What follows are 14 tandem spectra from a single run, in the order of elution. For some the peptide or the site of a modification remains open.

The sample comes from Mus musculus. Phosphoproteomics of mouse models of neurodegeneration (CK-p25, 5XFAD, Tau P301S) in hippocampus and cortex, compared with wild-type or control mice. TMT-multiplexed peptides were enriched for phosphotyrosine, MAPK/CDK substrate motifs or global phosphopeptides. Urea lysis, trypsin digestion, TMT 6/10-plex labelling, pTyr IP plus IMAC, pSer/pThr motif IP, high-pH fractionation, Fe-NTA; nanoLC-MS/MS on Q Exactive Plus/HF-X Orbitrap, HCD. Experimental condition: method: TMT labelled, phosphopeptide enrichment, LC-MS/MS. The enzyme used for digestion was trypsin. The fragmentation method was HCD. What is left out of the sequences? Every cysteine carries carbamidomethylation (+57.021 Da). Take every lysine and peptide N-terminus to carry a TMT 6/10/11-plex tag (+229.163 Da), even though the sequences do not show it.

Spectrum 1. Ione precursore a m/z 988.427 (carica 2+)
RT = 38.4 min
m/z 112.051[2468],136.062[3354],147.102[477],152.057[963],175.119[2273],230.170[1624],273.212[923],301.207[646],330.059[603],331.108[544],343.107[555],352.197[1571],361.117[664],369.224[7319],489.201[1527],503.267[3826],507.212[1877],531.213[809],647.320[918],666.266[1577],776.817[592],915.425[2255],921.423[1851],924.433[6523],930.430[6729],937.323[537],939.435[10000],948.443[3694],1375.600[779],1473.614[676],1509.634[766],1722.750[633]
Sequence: ASDSGPSSSSSSSSS[+79.9663]PPR
Conf.: 45%
Alternative assignments: ASDSGPSS[+79.9663]SSSSSSSPPR (prob. 5%); ASDSGPS[+79.9663]SSSSSSSSPPR (prob. 5%); ASDSGPSSS[+79.9663]SSSSSSPPR (prob. 5%)
These differ only in where the modification sits.
Precursor neutral mass: 1974.839 Da
Peak labels, assuming the first: {"y1": 175.119, "y3": 369.224, "b1": 301.207, "b3": 503.267, "b5": 647.320, "y3-NH3": 352.197, "y15-H3PO4": 1375.600, "a1": 273.212, "parent-H3PO4^2": 939.435, "intact tag": 230.170}

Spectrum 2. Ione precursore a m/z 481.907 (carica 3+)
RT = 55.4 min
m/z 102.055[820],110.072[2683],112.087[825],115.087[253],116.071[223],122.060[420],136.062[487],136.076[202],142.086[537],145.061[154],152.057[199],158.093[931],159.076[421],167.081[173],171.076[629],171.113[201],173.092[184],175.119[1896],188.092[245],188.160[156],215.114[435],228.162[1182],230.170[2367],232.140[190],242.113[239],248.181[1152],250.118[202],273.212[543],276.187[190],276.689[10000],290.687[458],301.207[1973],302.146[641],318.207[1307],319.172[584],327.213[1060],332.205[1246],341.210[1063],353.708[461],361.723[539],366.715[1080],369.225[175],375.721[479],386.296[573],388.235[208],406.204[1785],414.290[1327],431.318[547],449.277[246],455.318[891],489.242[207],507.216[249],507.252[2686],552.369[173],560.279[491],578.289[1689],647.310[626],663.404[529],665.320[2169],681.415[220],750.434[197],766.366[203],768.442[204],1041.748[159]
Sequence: AIS[+79.9663]PTSATSSGR
Conf.: 98%
Organism: Mus musculus
Precursor neutral mass: 1442.699 Da
Peak labels: {"y1": 175.119, "y2": 232.140, "y3": 319.172, "y4": 406.204, "y5": 507.252, "y6": 578.289, "y7": 665.320, "y8": 766.366, "b1": 301.207, "b2": 414.290, "y1-NH3": 158.093, "y2-NH3": 215.114, "y3-NH3": 302.146, "y5-H2O": 489.242, "y6-H2O": 560.279, "y7-H2O": 647.310, "b5-H3PO4": 681.415, "b6-H3PO4": 768.442, "a1": 273.212, "a2": 386.296, "R-NH3 immonium": 112.087, "intact tag": 230.170}

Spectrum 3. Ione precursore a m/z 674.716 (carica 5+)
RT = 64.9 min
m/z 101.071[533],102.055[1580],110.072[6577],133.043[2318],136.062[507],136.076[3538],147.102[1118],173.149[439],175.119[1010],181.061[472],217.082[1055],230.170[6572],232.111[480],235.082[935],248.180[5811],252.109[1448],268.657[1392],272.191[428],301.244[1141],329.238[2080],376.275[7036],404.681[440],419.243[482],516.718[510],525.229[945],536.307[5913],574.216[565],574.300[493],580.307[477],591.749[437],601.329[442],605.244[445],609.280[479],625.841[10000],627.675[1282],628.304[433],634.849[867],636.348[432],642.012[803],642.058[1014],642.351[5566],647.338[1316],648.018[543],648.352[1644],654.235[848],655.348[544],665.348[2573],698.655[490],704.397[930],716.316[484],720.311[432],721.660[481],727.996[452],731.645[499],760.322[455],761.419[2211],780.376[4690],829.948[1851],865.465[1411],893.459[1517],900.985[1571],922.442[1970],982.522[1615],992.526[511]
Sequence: NHRESNS[+79.9663]NQCVYAAHNSVVIDECK
Conf.: 40%
Alternative assignments: NHRES[+79.9663]NSNQCVYAAHNSVVIDECK (prob. 30%); NHRESNSNQCVYAAHNS[+79.9663]VVIDECK (prob. 15%)
These differ only in where the modification sits.
Precursor neutral mass: 3368.544 Da
Peak labels, assuming the first: {"y1": 376.275, "y2": 536.307, "y2^2": 268.657, "y3": 665.348, "y4": 780.376, "y5": 893.459, "y6": 992.526, "b17^3": 760.322, "y3-H2O": 647.338, "Q immonium": 101.071, "E immonium": 102.055, "H immonium": 110.072, "C(cam) immonium": 133.043, "Y immonium": 136.076, "intact tag": 230.170}

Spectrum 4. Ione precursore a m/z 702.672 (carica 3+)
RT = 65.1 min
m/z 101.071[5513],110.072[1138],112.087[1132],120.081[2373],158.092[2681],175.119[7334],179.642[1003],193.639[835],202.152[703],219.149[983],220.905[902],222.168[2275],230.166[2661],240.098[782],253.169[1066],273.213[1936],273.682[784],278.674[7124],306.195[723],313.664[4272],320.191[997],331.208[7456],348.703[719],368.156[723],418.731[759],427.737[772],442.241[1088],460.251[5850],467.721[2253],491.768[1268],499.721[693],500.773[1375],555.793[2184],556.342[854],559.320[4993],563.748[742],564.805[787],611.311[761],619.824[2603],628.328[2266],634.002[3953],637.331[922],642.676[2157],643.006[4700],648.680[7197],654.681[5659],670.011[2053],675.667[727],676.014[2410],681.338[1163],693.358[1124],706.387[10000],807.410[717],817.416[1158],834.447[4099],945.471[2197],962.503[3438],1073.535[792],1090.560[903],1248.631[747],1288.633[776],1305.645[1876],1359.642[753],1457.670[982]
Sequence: RTS[+79.9663]M[+15.9949]GGTQQQFVEGVR
Conf.: 75%
Alternative assignments: RT[+79.9663]SM[+15.9949]GGTQQQFVEGVR (prob. 20%)
These differ only in where the modification sits.
Organism: Mus musculus
Precursor neutral mass: 2104.994 Da
Peak labels, assuming the first: {"y1": 175.119, "y3": 331.208, "y4": 460.251, "y5": 559.320, "y6": 706.387, "y7": 834.447, "y8": 962.503, "y9": 1090.560, "y11": 1248.631, "y12": 1305.645, "b1^2": 193.639, "y1-NH3": 158.092, "y4-H2O": 442.241, "y8-NH3": 945.471, "y9-NH3": 1073.535, "y12-NH3": 1288.633, "b3-H3PO4": 556.342, "b3-H3PO4^2": 278.674, "b6-H3PO4": 817.416, "b7-H2O^2": 499.721, "b8-H2O^2": 563.748, "parent-H3PO4^3": 670.011, "parent-CH4SO^3": 681.338, "Q immonium": 101.071, "R-NH3 immonium": 112.087, "F immonium": 120.081}

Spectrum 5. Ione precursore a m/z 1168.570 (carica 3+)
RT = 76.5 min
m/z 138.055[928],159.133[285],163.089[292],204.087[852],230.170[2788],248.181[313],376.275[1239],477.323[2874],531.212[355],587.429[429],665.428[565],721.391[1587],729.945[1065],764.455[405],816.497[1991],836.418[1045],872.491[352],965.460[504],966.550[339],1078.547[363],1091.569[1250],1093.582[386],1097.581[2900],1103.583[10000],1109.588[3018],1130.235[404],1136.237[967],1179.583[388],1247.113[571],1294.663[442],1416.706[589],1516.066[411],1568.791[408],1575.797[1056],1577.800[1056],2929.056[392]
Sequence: KNDGVKES[+79.9663]SES[+79.9663]TNTTIEDEDTK
Conf.: 35%
Alternative assignments: KNDGVKES[+79.9663]SESTNT[+79.9663]TIEDEDTK (prob. 30%); KNDGVKES[+79.9663]SEST[+79.9663]NTTIEDEDTK (prob. 20%)
These differ only in where the modification sits.
Organism: Mus musculus
Precursor neutral mass: 3502.688 Da
Peak labels, assuming the first: {"y1": 376.275, "y2": 477.323, "y4": 721.391, "y5": 836.418, "y6": 965.460, "y7": 1078.547, "y8": 1179.583, "b1": 587.429, "b3": 816.497, "b6^2": 665.428, "b7^2": 729.945, "b8-H3PO4^2": 764.455, "b10-H3PO4^2": 872.491, "intact tag": 230.170}

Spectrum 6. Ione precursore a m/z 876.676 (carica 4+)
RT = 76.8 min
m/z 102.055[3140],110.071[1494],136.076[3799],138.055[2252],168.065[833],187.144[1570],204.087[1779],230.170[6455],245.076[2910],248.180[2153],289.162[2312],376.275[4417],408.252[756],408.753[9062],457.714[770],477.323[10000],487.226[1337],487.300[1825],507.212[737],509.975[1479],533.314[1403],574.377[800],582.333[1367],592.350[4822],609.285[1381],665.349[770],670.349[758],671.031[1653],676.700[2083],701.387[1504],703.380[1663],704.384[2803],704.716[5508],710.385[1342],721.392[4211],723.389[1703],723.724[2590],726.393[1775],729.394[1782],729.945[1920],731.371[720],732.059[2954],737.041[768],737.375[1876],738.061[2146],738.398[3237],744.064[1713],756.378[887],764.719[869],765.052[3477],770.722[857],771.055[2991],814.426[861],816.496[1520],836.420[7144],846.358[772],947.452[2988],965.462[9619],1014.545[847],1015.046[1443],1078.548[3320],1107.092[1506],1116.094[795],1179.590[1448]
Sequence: KNDGVKESS[+79.9663]ES[+79.9663]TNTTIEDEDTK
Conf.: 20%
Alternative assignments: KNDGVKES[+79.9663]S[+79.9663]ESTNTTIEDEDTK (prob. 15%); KNDGVKES[+79.9663]SES[+79.9663]TNTTIEDEDTK (prob. 10%); KNDGVKESS[+79.9663]EST[+79.9663]NTTIEDEDTK (prob. 10%)
These differ only in where the modification sits.
Precursor neutral mass: 3502.675 Da
Peak labels, assuming the first: {"y1": 376.275, "y2": 477.323, "y3": 592.350, "y4": 721.392, "y5": 836.420, "y6": 965.462, "y7": 1078.548, "y8": 1179.590, "b3": 816.496, "b3^2": 408.753, "b7^2": 729.945, "y4-H2O": 703.380, "y6-H2O": 947.452, "E immonium": 102.055, "intact tag": 230.170}

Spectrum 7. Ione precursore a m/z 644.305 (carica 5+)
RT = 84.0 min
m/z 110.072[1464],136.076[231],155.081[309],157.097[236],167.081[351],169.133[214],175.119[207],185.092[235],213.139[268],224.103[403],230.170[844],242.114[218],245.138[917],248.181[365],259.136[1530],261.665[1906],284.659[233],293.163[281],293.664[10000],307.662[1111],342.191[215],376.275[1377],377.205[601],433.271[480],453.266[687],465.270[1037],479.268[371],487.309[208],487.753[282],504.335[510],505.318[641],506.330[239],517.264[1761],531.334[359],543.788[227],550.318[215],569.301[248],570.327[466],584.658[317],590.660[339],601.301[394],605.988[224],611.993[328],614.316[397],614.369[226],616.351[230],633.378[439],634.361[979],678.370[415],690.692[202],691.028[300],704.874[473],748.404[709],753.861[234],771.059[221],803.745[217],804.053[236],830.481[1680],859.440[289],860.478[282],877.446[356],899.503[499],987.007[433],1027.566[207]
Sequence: M[+15.9949]AS[+79.9663]PPPSGPPSAAHTPFHQS[+79.9663]PVEEK
Conf.: 98%
Organism: Mus musculus
Precursor neutral mass: 3216.489 Da
Peak labels: {"y1": 376.275, "y2": 505.318, "y3": 634.361, "y5": 830.481, "y10^2": 753.861, "b1": 377.205, "y2-H2O": 487.309, "y3-H2O": 616.351, "y6-H3PO4": 899.503, "y7-H3PO4": 1027.566, "y10-H3PO4^2": 704.874, "y13-H3PO4^2": 859.440, "y16-H3PO4^2": 987.007, "b3-H3PO4": 517.264, "b4-H3PO4": 614.316, "PSG-H2O internal": 224.103, "PSG internal": 242.114, "H immonium": 110.072, "intact tag": 230.170}

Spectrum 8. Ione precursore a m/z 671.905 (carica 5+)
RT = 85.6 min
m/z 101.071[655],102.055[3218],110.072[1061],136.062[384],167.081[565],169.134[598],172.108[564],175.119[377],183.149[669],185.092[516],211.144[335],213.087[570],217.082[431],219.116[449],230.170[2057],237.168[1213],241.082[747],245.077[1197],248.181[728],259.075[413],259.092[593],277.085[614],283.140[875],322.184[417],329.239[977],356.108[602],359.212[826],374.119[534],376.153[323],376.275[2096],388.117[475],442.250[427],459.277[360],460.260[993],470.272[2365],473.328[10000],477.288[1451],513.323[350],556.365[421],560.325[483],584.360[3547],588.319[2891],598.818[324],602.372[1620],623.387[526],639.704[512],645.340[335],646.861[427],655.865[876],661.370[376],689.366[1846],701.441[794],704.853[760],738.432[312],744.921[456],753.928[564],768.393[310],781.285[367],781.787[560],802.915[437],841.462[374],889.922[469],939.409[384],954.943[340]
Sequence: ETQTPLATHQS[+79.9663]EEDEEDEEM[+15.9949]VEPK
Conf.: 55%
Alternative assignments: ETQTPLAT[+79.9663]HQSEEDEEDEEM[+15.9949]VEPK (prob. 30%)
These differ only in where the modification sits.
Organism: Mus musculus
Precursor neutral mass: 3354.489 Da
Peak labels, assuming the first: {"y1": 376.275, "y2": 473.328, "y2^2": 237.168, "y3": 602.372, "y4": 701.441, "b1": 359.212, "b2": 460.260, "b3": 588.319, "b4": 689.366, "y3-H2O": 584.360, "b2-H2O": 442.250, "b14-H3PO4^2": 889.922, "a3": 560.325, "a4": 661.370, "PL-CO internal": 183.149, "PL internal": 211.144, "ED-CO internal": 217.082, "EE-H2O internal": 241.082, "ED internal": 245.077, "EM[+15.9949]-H2O internal": 259.075, "EE internal": 259.092, "EM[+15.9949] internal": 277.085, "EED-H2O internal": 356.108, "EED internal": 374.119, "EM[+15.9949]V internal": 376.153, "Q immonium": 101.071, "E immonium": 102.055, "H immonium": 110.072, "intact tag": 230.170}

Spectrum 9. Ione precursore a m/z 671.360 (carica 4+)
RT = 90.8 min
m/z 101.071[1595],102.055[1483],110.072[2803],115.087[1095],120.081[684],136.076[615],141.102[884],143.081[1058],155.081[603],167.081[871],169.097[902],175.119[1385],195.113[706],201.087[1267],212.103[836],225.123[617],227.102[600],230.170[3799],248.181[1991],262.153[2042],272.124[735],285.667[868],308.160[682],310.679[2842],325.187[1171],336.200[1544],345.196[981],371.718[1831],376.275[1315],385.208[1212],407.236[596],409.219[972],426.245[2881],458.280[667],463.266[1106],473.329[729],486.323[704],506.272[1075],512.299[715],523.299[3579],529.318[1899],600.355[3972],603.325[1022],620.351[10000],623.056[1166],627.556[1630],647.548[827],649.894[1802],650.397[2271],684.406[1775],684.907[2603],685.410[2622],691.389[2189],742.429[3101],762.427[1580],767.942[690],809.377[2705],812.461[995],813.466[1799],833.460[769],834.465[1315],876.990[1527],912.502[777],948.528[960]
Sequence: DLAAAAAQKS[+79.9663]PSAEAAAPPPGPR
Conf.: 90%
Alternative assignments: DLAAAAAQKSPS[+79.9663]AEAAAPPPGPR (prob. 5%)
These differ only in where the modification sits.
Organism: Mus musculus
Precursor neutral mass: 2681.411 Da
Peak labels, assuming the first: {"y1": 175.119, "y4": 426.245, "y5": 523.299, "y5^2": 262.153, "y6": 620.351, "y6^2": 310.679, "y7": 691.389, "y8": 762.427, "y9": 833.460, "b1": 345.196, "b2": 458.280, "b3": 529.318, "b4": 600.355, "b6": 742.429, "b7": 813.466, "b9^2": 649.894, "y4-NH3": 409.219, "y5-NH3": 506.272, "y6-NH3": 603.325, "b10-H3PO4^2": 684.406, "AA-CO internal": 115.087, "AP-CO internal": 141.102, "AA internal": 143.081, "PG internal": 155.081, "AP internal": 169.097, "PP internal": 195.113, "AE internal": 201.087, "AEA internal": 272.124, "QK internal": 486.323, "Q immonium": 101.071, "E immonium": 102.055, "intact tag": 230.170, "b9^2 isotope": 650.397, "b10-H3PO4^2 isotope": 684.907, "b10-H3PO4^2 2nd isotope": 685.410}

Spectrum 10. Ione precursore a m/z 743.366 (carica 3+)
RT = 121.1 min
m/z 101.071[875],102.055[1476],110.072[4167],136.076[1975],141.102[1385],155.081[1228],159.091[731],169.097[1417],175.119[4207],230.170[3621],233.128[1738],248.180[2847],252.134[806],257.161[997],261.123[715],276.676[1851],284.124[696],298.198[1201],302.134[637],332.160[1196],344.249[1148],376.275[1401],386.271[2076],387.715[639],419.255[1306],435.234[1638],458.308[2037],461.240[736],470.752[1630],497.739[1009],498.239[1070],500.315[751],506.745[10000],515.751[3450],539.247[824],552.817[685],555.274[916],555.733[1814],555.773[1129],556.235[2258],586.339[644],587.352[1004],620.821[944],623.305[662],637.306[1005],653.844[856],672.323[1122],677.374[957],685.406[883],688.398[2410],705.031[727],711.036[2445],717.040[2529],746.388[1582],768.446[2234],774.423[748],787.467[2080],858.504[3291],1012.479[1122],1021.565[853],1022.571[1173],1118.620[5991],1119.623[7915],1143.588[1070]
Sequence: RPS[+79.9663]ANCDPYAVTEAIVR
Conf.: 99%
Precursor neutral mass: 2227.076 Da
Peak labels: {"y1": 175.119, "y4": 458.308, "y5": 587.352, "y6": 688.398, "y7": 787.467, "y8": 858.504, "y9": 1021.565, "y10": 1118.620, "b1": 386.271, "b7^2": 555.733, "y2-NH3": 257.161, "b3-H3PO4^2": 276.676, "b7-H3PO4": 1012.479, "b7-H3PO4^2": 506.745, "b8-H3PO4^2": 555.274, "b10-H3PO4^2": 672.323, "TEA-H2O internal": 284.124, "TEA internal": 302.134, "PYA internal": 332.160, "E immonium": 102.055, "Y immonium": 136.076, "intact tag": 230.170, "b8-H3PO4^2 isotope": 555.773, "b7^2 isotope": 556.235, "y10 isotope": 1119.623}

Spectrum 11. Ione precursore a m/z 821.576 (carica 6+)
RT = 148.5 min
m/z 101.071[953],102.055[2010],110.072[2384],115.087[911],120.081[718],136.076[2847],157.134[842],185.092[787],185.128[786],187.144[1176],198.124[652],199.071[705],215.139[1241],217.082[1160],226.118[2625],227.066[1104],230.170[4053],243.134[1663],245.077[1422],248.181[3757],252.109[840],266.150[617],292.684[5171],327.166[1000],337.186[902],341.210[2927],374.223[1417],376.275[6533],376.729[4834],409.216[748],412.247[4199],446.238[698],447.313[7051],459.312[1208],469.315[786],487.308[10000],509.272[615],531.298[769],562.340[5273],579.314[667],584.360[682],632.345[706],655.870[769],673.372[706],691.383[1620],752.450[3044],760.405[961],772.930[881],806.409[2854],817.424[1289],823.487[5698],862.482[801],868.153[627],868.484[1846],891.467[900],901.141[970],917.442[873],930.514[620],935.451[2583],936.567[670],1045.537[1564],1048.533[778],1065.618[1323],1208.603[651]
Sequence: not identified
Precursor neutral mass: 4923.412 Da

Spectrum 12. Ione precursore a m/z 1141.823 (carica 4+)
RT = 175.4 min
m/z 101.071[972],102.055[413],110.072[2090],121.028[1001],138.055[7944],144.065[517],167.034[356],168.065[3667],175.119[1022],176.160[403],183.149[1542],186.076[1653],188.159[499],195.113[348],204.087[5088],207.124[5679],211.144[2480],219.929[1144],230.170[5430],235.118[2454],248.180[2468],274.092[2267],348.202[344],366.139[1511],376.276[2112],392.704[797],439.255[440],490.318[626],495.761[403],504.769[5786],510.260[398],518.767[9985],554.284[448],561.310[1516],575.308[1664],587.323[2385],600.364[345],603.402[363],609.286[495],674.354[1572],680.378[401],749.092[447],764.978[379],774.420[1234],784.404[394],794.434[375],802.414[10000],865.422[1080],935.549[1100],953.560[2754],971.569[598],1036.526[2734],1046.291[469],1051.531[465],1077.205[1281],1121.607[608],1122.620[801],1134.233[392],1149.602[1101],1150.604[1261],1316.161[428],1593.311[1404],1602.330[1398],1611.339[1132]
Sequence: IEDSQPHIPLIDDTDLEEDAALKQNSS[+79.9663]PPSS[+79.9663]LNK
Conf.: 35%
Alternative assignments: IEDSQPHIPLIDDTDLEEDAALKQNSS[+79.9663]PPS[+79.9663]SLNK (prob. 20%); IEDSQPHIPLIDDTDLEEDAALKQNS[+79.9663]SPPSS[+79.9663]LNK (prob. 10%); IEDSQPHIPLIDDT[+79.9663]DLEEDAALKQNSSPPSS[+79.9663]LNK (prob. 5%)
These differ only in where the modification sits.
Precursor neutral mass: 4563.263 Da
Peak labels, assuming the first: {"y1": 376.276, "y2": 490.318, "y3": 603.402, "y7": 1051.531, "b3": 587.323, "b4": 674.354, "b5": 802.414, "b7": 1036.526, "b7^2": 518.767, "b8": 1149.602, "b8^2": 575.308, "b10^2": 680.378, "b12^2": 794.434, "y7-H3PO4": 953.560, "b5-H2O": 784.404, "a5": 774.420, "PHI internal": 348.202, "PLID internal": 439.255, "PLIDD internal": 554.284, "KQN internal": 600.364, "Q immonium": 101.071, "E immonium": 102.055, "H immonium": 110.072, "intact tag": 230.170, "b8 isotope": 1150.604}

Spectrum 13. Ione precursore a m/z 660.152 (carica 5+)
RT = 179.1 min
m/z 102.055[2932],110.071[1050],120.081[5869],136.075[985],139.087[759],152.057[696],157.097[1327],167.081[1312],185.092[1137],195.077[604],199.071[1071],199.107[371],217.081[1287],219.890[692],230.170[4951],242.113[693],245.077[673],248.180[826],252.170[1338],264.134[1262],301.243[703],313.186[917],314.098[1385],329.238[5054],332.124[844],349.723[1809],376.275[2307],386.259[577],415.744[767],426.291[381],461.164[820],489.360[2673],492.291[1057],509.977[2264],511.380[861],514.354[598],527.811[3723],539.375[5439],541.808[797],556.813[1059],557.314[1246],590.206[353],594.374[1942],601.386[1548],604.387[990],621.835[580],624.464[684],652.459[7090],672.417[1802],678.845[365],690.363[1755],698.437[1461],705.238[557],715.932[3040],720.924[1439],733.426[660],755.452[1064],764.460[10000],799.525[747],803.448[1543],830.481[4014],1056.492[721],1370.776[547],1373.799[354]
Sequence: VPLLFS[+79.9663]DEEDSEVPSGVKPEDLK
Conf.: 99%
Organism: Mus musculus
Precursor neutral mass: 3295.724 Da
Peak labels: {"y1": 376.275, "y2": 489.360, "y3": 604.387, "y4": 733.426, "y5": 830.481, "y5^2": 415.744, "y6^2": 594.374, "y8^2": 672.417, "y9^2": 715.932, "y10^2": 764.460, "y10^3": 509.977, "b1": 329.238, "b2": 426.291, "b3": 539.375, "b4": 652.459, "b5": 799.525, "y10-H2O^2": 755.452, "a1": 301.243, "a3": 511.380, "a4": 624.464, "GV internal": 157.097, "PS-H2O internal": 167.081, "PS internal": 185.092, "SE-H2O internal": 199.071, "SE internal": 217.081, "PSG internal": 242.113, "DE internal": 245.077, "GVK internal": 514.354, "SGVK internal": 601.386, "PSGVK internal": 698.437, "E immonium": 102.055, "F immonium": 120.081, "intact tag": 230.170}

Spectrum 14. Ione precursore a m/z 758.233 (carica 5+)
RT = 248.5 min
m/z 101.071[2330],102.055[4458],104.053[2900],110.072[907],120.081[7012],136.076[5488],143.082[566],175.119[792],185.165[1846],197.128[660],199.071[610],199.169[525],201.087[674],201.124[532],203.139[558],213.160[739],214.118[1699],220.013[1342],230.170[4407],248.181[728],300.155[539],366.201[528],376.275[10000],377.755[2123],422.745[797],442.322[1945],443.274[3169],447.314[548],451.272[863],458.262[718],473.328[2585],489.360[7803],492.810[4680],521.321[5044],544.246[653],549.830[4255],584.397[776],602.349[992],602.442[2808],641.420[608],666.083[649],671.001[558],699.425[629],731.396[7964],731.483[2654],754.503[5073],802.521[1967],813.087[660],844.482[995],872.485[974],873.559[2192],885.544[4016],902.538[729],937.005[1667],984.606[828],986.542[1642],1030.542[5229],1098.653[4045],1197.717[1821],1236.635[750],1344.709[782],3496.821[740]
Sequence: VLCELADLQDKEVGDGTTSVVIIAAELLK
Conf.: 99%
Organism: Mus musculus
Precursor neutral mass: 3786.129 Da
Peak labels: {"y1": 376.275, "y2": 489.360, "y3": 602.442, "y4": 731.483, "y5": 802.521, "y6": 873.559, "b2": 442.322, "b3": 602.349, "b4": 731.396, "b5": 844.482, "b7": 1030.542, "b11^2": 872.485, "b12^2": 937.005, "b13^2": 986.542, "b21^2": 1344.709, "b19-H2O^2": 1236.635, "LAD internal": 300.155, "Q immonium": 101.071, "E immonium": 102.055, "intact tag": 230.170}